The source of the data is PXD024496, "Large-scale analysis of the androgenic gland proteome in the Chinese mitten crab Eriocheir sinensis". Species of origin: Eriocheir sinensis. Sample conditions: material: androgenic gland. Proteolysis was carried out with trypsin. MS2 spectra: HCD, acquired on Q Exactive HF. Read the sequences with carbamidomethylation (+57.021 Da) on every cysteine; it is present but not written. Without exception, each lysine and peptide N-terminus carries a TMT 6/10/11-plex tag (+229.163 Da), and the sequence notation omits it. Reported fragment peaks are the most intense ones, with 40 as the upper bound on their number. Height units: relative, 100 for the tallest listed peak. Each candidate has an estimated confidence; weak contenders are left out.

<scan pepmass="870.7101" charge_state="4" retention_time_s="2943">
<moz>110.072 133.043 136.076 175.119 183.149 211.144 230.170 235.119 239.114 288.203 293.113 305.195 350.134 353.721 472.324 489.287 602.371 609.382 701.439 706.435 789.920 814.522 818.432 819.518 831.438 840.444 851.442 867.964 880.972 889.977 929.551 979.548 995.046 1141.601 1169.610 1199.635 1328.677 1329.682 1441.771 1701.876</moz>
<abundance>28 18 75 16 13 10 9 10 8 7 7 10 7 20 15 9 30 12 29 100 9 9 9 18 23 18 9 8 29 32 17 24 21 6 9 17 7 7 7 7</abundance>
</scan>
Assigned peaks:
706.435  y6
136.076  imm(Y)
889.977  b16(2+)
602.371  b4
701.439  b5
880.972  b16-H2O(2+)
110.072  imm(H)
979.548  y8
831.438  b15-H2O(2+)
995.046  b18(2+)
353.721  y6(2+)
840.444  b15(2+)
133.043  imm(C(cam))
819.518  y7
929.551  b7
1199.635  y10
175.119  y1
472.324  y4
183.149  internal PI-CO
609.382  y5
235.119  internal PH
305.195  y5(2+)
211.144  internal PI
814.522  b6
489.287  b3
789.920  b14(2+)
1169.610  b21(2+)
230.170  tag ion
851.442  y14(2+)
239.114  internal TH
350.134  internal YEG
1441.771  b13
288.203  y2
1701.876  y14
293.113  internal YE
1329.682  y11 iso1
1328.677  y11
Rank 1: TTGIVLDTGD[Dehydrated]GVTHTVPIYEGYCLPHAILR - likely, 65% or TTGIVLDTGDGVT[Dehydrated]HTVPIYEGYCLPHAILR - long shot, 5% or TTGIVLDT[Dehydrated]GDGVTHTVPIYEGYCLPHAILR - long shot, 5%
Observed mass: 3478.811 Da